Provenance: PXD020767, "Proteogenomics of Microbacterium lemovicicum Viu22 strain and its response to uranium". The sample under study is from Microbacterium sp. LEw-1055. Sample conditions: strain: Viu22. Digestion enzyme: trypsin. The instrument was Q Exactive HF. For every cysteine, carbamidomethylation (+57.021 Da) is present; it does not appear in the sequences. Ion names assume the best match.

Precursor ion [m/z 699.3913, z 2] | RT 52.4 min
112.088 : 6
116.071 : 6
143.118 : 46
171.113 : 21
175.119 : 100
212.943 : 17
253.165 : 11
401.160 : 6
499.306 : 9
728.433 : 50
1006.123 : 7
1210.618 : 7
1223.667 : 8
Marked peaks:
  175.119 y1
  728.433 y6
  143.118 a2
  171.113 b2
  499.306 y8++
  1223.667 b11
  112.088 imm R-NH3
  401.160 b4
Rank 1: AVDDLRPITIER - very likely
Theoretical neutral mass: 1396.7674 Da | Error: +0.4 ppm | Intensity explained: 84% | Stretches of unproven order: A1-V2, L5-R6, P7-E11